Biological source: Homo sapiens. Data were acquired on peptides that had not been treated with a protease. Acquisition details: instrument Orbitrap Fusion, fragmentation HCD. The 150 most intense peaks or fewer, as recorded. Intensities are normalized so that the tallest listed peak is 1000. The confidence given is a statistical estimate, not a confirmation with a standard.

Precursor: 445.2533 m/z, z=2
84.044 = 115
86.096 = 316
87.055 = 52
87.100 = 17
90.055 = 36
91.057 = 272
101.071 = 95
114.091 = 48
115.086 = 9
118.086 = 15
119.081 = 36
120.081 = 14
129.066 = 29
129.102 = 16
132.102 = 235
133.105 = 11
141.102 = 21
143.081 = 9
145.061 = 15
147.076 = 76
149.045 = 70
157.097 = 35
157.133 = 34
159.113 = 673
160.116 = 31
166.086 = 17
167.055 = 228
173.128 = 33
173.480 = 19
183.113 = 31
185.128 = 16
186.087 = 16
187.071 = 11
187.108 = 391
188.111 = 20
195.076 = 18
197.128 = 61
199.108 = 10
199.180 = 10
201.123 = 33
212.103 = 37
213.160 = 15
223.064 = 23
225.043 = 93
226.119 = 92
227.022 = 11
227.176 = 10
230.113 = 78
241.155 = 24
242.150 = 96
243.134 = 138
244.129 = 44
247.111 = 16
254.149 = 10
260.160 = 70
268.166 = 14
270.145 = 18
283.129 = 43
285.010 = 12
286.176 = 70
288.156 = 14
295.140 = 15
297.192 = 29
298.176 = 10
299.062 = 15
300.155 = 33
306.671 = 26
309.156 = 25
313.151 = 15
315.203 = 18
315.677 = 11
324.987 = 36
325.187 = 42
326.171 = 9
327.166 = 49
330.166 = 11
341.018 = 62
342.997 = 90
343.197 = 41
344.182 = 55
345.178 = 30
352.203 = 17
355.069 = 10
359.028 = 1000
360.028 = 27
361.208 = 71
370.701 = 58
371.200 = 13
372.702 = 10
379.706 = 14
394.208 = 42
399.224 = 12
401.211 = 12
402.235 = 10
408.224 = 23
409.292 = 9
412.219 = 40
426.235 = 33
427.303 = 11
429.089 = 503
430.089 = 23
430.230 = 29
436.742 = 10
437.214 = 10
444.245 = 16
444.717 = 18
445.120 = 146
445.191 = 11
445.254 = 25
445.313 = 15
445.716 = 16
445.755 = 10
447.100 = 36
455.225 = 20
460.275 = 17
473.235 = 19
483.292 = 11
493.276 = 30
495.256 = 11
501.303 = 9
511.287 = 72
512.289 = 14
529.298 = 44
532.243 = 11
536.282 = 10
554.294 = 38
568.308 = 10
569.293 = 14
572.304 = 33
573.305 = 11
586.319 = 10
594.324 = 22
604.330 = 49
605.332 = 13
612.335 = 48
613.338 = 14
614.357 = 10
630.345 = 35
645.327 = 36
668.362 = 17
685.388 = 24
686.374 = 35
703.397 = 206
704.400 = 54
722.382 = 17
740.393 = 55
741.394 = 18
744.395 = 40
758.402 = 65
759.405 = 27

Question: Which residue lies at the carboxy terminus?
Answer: That is leucine or isoleucine (L/I).

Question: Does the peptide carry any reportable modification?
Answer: No reportable modification.

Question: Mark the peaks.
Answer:
y(1) +L 132.102
y(2) +Q 260.160
y(3) +T 361.208
y(4) +V 460.275
y(6) +GS 604.330
y(7) +V 703.397
b(2) +SV 187.108
b(3) +V 286.176
b(4) +G 343.197
b(5) +S 430.230
b(6) +V 529.298
b(7) +T 630.345
b(8) +Q 758.402
y(1)-H2O 114.091
y(2)-H2O 242.150
y(2)-NH3 243.134
y(3)-NH3 344.182
y(6)-H2O 586.319
y(7)-H2O 685.388
y(7)-NH3 686.374
b(3)-H2O 268.166
b(4)-H2O 325.187
b(5)-H2O 412.219
b(6)-H2O 511.287
b(7)-H2O 612.335
b(8)-H2O 740.393
a(2) 159.113
a(4) 315.203
a(5) 402.235
a(6) 501.303
prec-NH3²⁺ 436.742
prec²⁺ 445.254
int VGS-H2O 226.119
int VGS 244.129
int SVT-H2O 270.145
int SVT 288.156
int GSVT 345.178
immonium Q-NH3 84.044
immonium L/I 86.096
immonium Q 101.071
immonium L/I isotope 87.100
y(1) isotope 133.105
a(2) isotope 160.116
b(2) isotope 188.111
prec²⁺ isotope 445.755
b(6)-H2O isotope 512.289
y(6) isotope 605.332
b(7)-H2O isotope 613.338
y(7) isotope 704.400
b(8)-H2O isotope 741.394
b(8) isotope 759.405

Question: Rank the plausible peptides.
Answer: SVVGSVTQL (99%)

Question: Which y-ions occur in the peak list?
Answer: y1, y2, y3, y4, y6 and y7.